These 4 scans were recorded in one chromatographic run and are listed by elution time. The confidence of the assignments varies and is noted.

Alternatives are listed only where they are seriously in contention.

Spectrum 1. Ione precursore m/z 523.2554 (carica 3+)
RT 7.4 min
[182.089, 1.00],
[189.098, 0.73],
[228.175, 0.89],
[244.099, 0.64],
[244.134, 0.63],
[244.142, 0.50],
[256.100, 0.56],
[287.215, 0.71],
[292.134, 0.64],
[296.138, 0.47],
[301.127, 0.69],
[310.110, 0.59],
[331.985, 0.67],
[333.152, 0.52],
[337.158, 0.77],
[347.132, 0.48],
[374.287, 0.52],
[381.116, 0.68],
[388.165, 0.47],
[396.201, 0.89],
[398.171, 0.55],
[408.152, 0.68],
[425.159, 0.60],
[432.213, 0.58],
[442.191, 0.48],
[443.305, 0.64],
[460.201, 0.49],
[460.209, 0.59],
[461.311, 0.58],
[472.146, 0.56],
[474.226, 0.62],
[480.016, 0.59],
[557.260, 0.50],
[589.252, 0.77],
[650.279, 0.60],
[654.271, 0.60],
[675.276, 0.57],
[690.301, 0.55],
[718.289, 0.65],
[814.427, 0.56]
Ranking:
1. DKSEEEQSSSSVKK	strong
Formula: C62H106N18O29 | Precursor error: +4.5 ppm | Measured neutral mass: 1566.744 Da
Ions assigned:
[182.089, 1.00] <?>,
[189.098, 0.73] <?>,
[228.175, 0.89] <?>,
[244.099, 0.64] <?>,
[244.134, 0.63] <b2+>,
[244.142, 0.50] <?>,
[256.100, 0.56] <?>,
[287.215, 0.71] <?>,
[292.134, 0.64] <?>,
[296.138, 0.47] <?>,
[301.127, 0.69] <?>,
[310.110, 0.59] <?>,
[331.985, 0.67] <?>,
[333.152, 0.52] <?>,
[337.158, 0.77] <?>,
[347.132, 0.48] <?>,
[374.287, 0.52] <?>,
[381.116, 0.68] <?>,
[388.165, 0.47] <?>,
[396.201, 0.89] <?>,
[398.171, 0.55] <?>,
[408.152, 0.68] <?>,
[425.159, 0.60] <?>,
[432.213, 0.58] <a4+>,
[442.191, 0.48] <b4-H2O+>,
[443.305, 0.64] <y4-H2O+>,
[460.201, 0.49] <b4+>,
[460.209, 0.59] <?>,
[461.311, 0.58] <y4+>,
[472.146, 0.56] <?>,
[474.226, 0.62] <?>,
[480.016, 0.59] <?>,
[557.260, 0.50] <?>,
[589.252, 0.77] <b5+>,
[650.279, 0.60] <?>,
[654.271, 0.60] <?>,
[675.276, 0.57] <?>,
[690.301, 0.55] <a6+>,
[718.289, 0.65] <b6+>,
[814.427, 0.56] <?>

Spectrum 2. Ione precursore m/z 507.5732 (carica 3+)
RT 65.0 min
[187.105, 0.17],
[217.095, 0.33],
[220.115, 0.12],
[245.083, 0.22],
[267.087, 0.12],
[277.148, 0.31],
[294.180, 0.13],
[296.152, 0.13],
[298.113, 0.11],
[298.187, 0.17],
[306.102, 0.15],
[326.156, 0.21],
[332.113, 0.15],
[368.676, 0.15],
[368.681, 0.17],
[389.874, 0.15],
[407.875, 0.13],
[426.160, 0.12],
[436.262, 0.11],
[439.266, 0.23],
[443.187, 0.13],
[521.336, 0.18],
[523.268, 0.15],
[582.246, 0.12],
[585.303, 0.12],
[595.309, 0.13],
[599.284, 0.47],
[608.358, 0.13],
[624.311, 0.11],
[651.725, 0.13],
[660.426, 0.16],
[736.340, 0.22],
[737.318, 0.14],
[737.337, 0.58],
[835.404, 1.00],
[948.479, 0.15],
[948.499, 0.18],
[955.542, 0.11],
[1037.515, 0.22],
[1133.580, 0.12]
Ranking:
1. DESGPSIVHRKC[+45.9877]F	strong
Measured neutral mass: 1519.698 Da
Ions assigned:
[187.105, 0.17] <?>,
[217.095, 0.33] <?>,
[220.115, 0.12] <?>,
[245.083, 0.22] <b2+>,
[267.087, 0.12] <?>,
[277.148, 0.31] <?>,
[294.180, 0.13] <?>,
[296.152, 0.13] <?>,
[298.113, 0.11] <?>,
[298.187, 0.17] <?>,
[306.102, 0.15] <?>,
[326.156, 0.21] <?>,
[332.113, 0.15] <b3+>,
[368.676, 0.15] <y5++>,
[368.681, 0.17] <?>,
[389.874, 0.15] <?>,
[407.875, 0.13] <?>,
[426.160, 0.12] <y3-NH3+>,
[436.262, 0.11] <?>,
[439.266, 0.23] <?>,
[443.187, 0.13] <y3+>,
[521.336, 0.18] <int VHRK>,
[523.268, 0.15] <?>,
[582.246, 0.12] <y4-NH3+>,
[585.303, 0.12] <?>,
[595.309, 0.13] <y10++>,
[599.284, 0.47] <y4+>,
[608.358, 0.13] <?>,
[624.311, 0.11] <?>,
[651.725, 0.13] <?>,
[660.426, 0.16] <?>,
[736.340, 0.22] <y5+>,
[737.318, 0.14] <?>,
[737.337, 0.58] <?>,
[835.404, 1.00] <y6+>,
[948.479, 0.15] <?>,
[948.499, 0.18] <y7+>,
[955.542, 0.11] <?>,
[1037.515, 0.22] <?>,
[1133.580, 0.12] <?>

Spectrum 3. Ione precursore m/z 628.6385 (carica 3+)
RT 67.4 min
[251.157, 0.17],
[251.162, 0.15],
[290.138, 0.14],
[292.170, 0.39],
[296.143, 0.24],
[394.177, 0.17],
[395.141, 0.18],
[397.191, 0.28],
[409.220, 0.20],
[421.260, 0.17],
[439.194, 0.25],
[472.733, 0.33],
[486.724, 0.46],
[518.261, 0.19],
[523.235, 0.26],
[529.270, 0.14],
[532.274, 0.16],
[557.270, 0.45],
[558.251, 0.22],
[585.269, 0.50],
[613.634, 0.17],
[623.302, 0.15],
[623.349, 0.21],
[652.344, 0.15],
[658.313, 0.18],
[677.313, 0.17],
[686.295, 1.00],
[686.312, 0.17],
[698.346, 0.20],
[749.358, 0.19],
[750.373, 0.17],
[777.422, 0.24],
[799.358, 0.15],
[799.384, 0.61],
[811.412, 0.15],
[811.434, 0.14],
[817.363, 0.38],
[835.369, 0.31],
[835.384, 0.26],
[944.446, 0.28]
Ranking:
1. DSGKSTTTGHLIYKC[+45.9877]GGI	strong
Measured neutral mass: 1882.894 Da
Ions assigned:
[251.157, 0.17] <?>,
[251.162, 0.15] <?>,
[290.138, 0.14] <?>,
[292.170, 0.39] <?>,
[296.143, 0.24] <?>,
[394.177, 0.17] <?>,
[395.141, 0.18] <y4+>,
[397.191, 0.28] <?>,
[409.220, 0.20] <int TGHL>,
[421.260, 0.17] <?>,
[439.194, 0.25] <?>,
[472.733, 0.33] <?>,
[486.724, 0.46] <b10++>,
[518.261, 0.19] <?>,
[523.235, 0.26] <y5+>,
[529.270, 0.14] <?>,
[532.274, 0.16] <?>,
[557.270, 0.45] <?>,
[558.251, 0.22] <b6-H2O+>,
[585.269, 0.50] <?>,
[613.634, 0.17] <?>,
[623.302, 0.15] <?>,
[623.349, 0.21] <?>,
[652.344, 0.15] <?>,
[658.313, 0.18] <?>,
[677.313, 0.17] <b7+>,
[686.295, 1.00] <y6+>,
[686.312, 0.17] <?>,
[698.346, 0.20] <?>,
[749.358, 0.19] <?>,
[750.373, 0.17] <?>,
[777.422, 0.24] <?>,
[799.358, 0.15] <?>,
[799.384, 0.61] <y7+>,
[811.412, 0.15] <?>,
[811.434, 0.14] <?>,
[817.363, 0.38] <b9-H2O+>,
[835.369, 0.31] <?>,
[835.384, 0.26] <b9+>,
[944.446, 0.28] <?>

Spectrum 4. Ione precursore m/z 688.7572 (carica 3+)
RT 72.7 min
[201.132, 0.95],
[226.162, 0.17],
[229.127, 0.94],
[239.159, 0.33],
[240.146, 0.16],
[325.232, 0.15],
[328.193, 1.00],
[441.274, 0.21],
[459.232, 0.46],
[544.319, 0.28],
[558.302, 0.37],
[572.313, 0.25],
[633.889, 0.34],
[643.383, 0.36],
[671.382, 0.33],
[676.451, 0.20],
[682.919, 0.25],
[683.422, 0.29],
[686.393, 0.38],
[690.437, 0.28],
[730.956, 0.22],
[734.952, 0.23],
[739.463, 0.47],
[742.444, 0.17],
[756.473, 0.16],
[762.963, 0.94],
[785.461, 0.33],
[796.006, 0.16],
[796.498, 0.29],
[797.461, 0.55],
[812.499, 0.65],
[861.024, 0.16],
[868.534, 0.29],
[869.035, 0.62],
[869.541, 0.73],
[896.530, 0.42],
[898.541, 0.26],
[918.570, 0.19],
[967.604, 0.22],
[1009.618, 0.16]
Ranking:
1. DLVLVGGSTRIPKVQKLLQ	weak
Measured neutral mass: 2063.250 Da
Ions assigned:
[201.132, 0.95] <?>,
[226.162, 0.17] <?>,
[229.127, 0.94] <?>,
[239.159, 0.33] <?>,
[240.146, 0.16] <?>,
[325.232, 0.15] <?>,
[328.193, 1.00] <b3+>,
[441.274, 0.21] <b4+>,
[459.232, 0.46] <?>,
[544.319, 0.28] <?>,
[558.302, 0.37] <?>,
[572.313, 0.25] <?>,
[633.889, 0.34] <?>,
[643.383, 0.36] <?>,
[671.382, 0.33] <?>,
[676.451, 0.20] <?>,
[682.919, 0.25] <?>,
[683.422, 0.29] <?>,
[686.393, 0.38] <?>,
[690.437, 0.28] <?>,
[730.956, 0.22] <?>,
[734.952, 0.23] <?>,
[739.463, 0.47] <?>,
[742.444, 0.17] <?>,
[756.473, 0.16] <?>,
[762.963, 0.94] <y14++>,
[785.461, 0.33] <?>,
[796.006, 0.16] <?>,
[796.498, 0.29] <?>,
[797.461, 0.55] <?>,
[812.499, 0.65] <y15++>,
[861.024, 0.16] <?>,
[868.534, 0.29] <?>,
[869.035, 0.62] <y16++>,
[869.541, 0.73] <y16++ isotope>,
[896.530, 0.42] <?>,
[898.541, 0.26] <?>,
[918.570, 0.19] <y17++>,
[967.604, 0.22] <?>,
[1009.618, 0.16] <?>

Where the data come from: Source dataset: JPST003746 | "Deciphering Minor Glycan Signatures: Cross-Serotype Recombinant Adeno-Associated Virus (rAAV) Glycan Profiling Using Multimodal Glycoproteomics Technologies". Experimental condition: organism: adeno-associated virus (recombinant vector); strain: AAV serotype 5; material: purified recombinant AAV vector preparation. Cleavage enzyme: Asp-N. MS instrument: timsTOF fleX MALDI-2.